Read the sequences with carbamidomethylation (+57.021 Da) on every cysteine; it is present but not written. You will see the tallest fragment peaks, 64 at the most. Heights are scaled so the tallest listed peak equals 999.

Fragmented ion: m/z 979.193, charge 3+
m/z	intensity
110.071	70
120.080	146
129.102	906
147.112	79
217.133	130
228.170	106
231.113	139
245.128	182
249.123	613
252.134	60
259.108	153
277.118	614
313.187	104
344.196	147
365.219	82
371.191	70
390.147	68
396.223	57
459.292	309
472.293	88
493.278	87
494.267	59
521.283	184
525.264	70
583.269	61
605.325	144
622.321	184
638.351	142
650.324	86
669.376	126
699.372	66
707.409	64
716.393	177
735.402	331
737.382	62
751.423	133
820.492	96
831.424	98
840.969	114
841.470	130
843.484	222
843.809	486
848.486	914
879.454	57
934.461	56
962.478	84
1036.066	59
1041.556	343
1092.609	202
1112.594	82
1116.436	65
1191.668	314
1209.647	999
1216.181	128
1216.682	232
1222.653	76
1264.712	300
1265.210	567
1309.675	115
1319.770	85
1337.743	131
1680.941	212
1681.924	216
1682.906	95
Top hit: EFMPPGLQELIPFVKPAPIDQEPSKK - 90%
Chemical formula: C137H215N31O38S
Monoisotopic mass: 2934.5565 Da
Explained intensity: 68%
Cleavages seen: 12 of 25
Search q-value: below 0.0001
Precursor neutral mass: 2934.557 Da
Order taken from the database: E1-F2, P5-I11, P12-V14, P18-I19, Q21-E22, P23-K25
Marked peaks:
1209.647,y11
129.102,y1-H2O
277.118,b2
249.123,a2
1265.210,y23++ 13C
1041.556,y9
459.292,y4
1264.712,y23++
1216.682,y22++ 13C
1680.941,y15
622.321,PPGLQE internal
521.283,y9++
245.128,PF internal
716.393,y6
259.108,b2-H2O
344.196,PFV internal
120.080,immonium F
605.325,y11++
638.351,PGLQEL internal
1337.743,y12
217.133,PF-CO internal
841.470,y15++ 13C
1216.181,y22++
669.376,y12++
840.969,y15++
228.170,VK internal
313.187,PSK internal
831.424,y7
472.293,PFVK internal
493.278,PPGLQ internal
1112.594,y10
365.219,PPGL internal
147.112,y1
371.191,LQE internal
525.264,PGLQE internal
390.147,b3-H2O
699.372,y6-NH3
583.269,PIDQE internal
252.134,PPG internal
396.223,PGLQ internal

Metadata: The origin of the sample is Mus musculus. Enzyme used for proteolysis: trypsin. Note that the data were acquired on Orbitrap Exploris 480 with HCD fragmentation.